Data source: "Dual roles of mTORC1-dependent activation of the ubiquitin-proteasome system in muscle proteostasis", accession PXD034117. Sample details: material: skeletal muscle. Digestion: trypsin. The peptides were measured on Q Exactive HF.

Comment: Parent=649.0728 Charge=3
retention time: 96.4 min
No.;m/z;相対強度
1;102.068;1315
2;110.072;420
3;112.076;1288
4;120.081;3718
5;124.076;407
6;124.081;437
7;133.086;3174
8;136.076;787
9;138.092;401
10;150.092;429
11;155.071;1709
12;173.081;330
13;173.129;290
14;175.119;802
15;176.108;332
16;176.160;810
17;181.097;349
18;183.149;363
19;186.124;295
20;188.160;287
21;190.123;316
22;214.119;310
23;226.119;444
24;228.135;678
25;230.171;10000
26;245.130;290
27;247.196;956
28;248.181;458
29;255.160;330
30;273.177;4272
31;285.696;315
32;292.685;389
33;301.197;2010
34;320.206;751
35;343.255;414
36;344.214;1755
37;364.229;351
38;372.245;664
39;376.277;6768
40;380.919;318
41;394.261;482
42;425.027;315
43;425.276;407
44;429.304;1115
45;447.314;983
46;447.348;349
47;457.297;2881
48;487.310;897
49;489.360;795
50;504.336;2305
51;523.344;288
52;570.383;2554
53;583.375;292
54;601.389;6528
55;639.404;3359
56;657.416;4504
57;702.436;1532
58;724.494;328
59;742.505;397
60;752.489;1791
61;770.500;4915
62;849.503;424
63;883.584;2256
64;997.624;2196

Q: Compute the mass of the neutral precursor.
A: 1944.197 Da, calculated as (m/z − 1.00728) × 3.

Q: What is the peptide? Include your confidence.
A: [TMT6plex]-NIISLLNVFTPQK[TMT6plex]
Estimated confidence: firm, 99%

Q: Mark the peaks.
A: 230.171 is tag ion; 376.277 is y1; 601.389 is y3; 770.500 is b5; 657.416 is b4; 120.081 is immonium F; 639.404 is b4-H2O; 457.297 is b2; 570.383 is b3; 504.336 is y2; 883.584 is b6; 997.624 is b7; 301.197 is y3²⁺; 752.489 is b5-H2O; 344.214 is b1; 702.436 is y4; 429.304 is a2; 487.310 is y2-NH3; 228.135 is internal LN; 226.119 is internal PQ; 849.503 is y5; 742.505 is a5; 292.685 is y3-NH3²⁺; 214.119 is internal NV; 186.124 is internal NV-CO; 583.375 is y3-H2O

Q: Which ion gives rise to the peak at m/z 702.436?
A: m/z 702.436 is labelled y4, which refers to the last 4 residues (TPQK), charge 1+.

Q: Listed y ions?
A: y1, y2, y3, y4 and y5.

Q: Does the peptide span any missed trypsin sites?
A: Missed cleavages: none.